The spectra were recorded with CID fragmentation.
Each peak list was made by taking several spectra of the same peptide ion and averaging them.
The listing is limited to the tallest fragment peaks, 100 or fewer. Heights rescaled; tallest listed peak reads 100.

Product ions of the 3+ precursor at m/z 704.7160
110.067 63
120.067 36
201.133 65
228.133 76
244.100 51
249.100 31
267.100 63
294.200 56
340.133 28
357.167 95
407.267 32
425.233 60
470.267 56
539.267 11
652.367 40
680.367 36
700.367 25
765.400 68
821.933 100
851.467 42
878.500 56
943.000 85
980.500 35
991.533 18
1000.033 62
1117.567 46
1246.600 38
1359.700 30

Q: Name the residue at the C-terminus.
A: Lysine, written K.

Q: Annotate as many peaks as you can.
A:
mz,ion
228.133,b2
357.167,b3
407.267,y3
470.267,b4
652.367,y6
680.367,y12^2
765.400,y14^2
821.933,y15^2
851.467,y8
878.500,y16^2
943.000,y17^2
980.500,y9
991.533,y18-NH3^2
1000.033,y18^2
1117.567,y10
1246.600,y11
1359.700,y12

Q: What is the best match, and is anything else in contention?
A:
#1 INEILAVLEHEAQSSALFK, 0.99

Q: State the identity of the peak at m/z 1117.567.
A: The ion y10 gives the peak at m/z 1117.567; it corresponds to the last 10 residues (HEAQSSALFK), charge 1+.

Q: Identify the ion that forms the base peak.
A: The peak at m/z 821.933 belongs to y15^2, i.e. the last 15 residues (LAVLEHEAQSSALFK), charge 2+.

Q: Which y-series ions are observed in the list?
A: y3, y6, y8, y9, y10, y11, y12, y14, y15, y16, y17 and y18.